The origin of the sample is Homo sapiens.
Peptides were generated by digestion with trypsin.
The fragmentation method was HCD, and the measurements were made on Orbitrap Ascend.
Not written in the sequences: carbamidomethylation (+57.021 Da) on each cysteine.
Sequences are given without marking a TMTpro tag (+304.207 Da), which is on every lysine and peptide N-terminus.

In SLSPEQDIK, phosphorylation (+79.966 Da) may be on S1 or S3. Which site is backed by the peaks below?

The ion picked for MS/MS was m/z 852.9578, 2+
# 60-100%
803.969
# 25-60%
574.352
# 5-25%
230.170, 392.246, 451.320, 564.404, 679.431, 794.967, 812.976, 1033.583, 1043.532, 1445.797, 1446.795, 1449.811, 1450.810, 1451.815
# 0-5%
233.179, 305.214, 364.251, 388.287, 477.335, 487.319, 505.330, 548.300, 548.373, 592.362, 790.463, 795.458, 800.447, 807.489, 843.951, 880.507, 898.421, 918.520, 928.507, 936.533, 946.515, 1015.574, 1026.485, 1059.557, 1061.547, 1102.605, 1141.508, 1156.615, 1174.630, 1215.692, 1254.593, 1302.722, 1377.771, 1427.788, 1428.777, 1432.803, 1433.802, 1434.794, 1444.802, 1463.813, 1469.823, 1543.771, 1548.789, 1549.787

Compatible with b1 at 392.246 and b2 at 505.330: S3. Not compatible: S1. The peptide is SLS[Phospho]PEQDIK, with the modification on S3.

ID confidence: high
Identified fragments:
y1 +K: 451.320
y2 +I: 564.404
y3 +D: 679.431
y4 +Q: 807.489
y5 +E: 936.533
y6 +P: 1033.583
b1 +S: 392.246
b2 +L: 505.330
b5 +S[Phospho]PE: 898.421
b6 +Q: 1026.485
b7 +D: 1141.508
b8 +I: 1254.593
y4-NH3: 790.463
y5-H2O: 918.520
y6-H2O: 1015.574
y7-H3PO4: 1102.605
y8-H3PO4: 1215.692
b2-H2O: 487.319
b3-H3PO4: 574.352
b5-H3PO4: 800.447
b6-H3PO4: 928.507
b7-H3PO4: 1043.532
b8-H3PO4: 1156.615
a1: 364.251
a2: 477.335
prec-H3PO4^2: 803.969
prec-H2O^2: 843.951
cleaved tag: 305.214